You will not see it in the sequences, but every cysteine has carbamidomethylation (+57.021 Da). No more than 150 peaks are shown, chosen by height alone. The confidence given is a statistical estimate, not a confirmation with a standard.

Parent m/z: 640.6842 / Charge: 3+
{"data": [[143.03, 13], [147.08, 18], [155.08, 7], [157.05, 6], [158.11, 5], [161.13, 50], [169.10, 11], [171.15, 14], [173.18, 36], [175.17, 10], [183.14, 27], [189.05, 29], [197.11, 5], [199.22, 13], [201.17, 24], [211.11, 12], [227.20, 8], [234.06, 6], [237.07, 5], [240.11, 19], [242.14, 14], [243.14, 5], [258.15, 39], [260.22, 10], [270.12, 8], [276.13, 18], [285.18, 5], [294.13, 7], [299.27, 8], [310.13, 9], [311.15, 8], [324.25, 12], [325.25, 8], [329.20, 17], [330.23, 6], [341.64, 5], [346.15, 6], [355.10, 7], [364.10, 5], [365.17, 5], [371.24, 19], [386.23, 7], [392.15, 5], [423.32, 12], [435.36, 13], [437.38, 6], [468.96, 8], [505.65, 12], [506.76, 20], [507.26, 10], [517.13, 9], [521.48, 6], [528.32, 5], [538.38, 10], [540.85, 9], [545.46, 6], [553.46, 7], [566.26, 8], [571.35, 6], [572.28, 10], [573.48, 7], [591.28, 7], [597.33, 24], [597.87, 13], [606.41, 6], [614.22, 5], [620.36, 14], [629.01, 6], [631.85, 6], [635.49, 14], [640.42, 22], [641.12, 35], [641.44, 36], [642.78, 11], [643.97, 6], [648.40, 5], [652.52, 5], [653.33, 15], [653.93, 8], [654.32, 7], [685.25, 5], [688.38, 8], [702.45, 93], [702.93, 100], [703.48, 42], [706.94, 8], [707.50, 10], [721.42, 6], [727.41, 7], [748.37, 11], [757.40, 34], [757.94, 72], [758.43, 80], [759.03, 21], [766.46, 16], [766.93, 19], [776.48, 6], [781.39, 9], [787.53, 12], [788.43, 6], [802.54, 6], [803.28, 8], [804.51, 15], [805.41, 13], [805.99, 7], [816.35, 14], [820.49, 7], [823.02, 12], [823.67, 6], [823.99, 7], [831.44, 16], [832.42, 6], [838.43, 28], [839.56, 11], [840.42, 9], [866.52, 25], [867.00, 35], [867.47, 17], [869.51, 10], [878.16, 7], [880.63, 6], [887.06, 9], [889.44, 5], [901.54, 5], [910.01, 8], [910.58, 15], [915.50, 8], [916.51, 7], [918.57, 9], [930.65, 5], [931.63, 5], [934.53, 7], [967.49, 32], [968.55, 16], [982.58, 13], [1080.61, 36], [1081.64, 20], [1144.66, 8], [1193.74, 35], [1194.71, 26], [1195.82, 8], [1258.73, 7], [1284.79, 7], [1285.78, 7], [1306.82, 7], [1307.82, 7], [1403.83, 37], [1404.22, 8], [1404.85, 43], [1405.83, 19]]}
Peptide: TSSIQPILLEGKDDYIK
ID confidence: 0.99
Modified residues: none; Theoretical neutral mass: 1919.0252 Da; Error: +2.9 ppm; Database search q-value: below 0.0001; Protein: Transcriptional regulator, RpiR family (Nmar_0167, A9A1U2); Position in protein: 238-254; Taxon: Nitrosopumilus maritimus
Annotated peaks: 147.08: y1, 161.13: a2, 171.15: b2-18, 189.05: b2, 258.15: b3-18, 260.22: y2, 276.13: b3, 371.24: b4-18, 423.32: y3, 538.38: y4, 540.85: y9^2, 597.33: y10^2 or b6-17, 653.33: y5, 653.93: y11^2, 702.45: y12^2, 727.41: b7, 766.46: y13^2, 781.39: y6, 820.49: y7-18, 823.02: y14^2, 838.43: y7, 839.56: y7 isotope, 866.52: y15^2, 910.01: y16^2, 967.49: y8, 968.55: y8 isotope, 1080.61: y9, 1081.64: y9 isotope, 1193.74: y10, 1194.71: y10 isotope, 1306.82: y11, 1403.83: y12

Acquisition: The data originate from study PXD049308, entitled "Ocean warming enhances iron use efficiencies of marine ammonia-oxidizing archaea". The sample originates from Nitrosopumilus maritimus SCM1. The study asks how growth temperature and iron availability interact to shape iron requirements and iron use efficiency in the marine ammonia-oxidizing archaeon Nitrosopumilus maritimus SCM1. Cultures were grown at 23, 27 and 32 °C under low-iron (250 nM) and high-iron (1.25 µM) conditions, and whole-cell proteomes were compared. Experimental condition: strain: SCM1; material: whole cells; medium: trace metal clean medium with 1 mM ammonia. Protease used: trypsin. Mass spectrometer used: Orbitrap Fusion. Expect fragment mass errors of up to 0.5 m/z.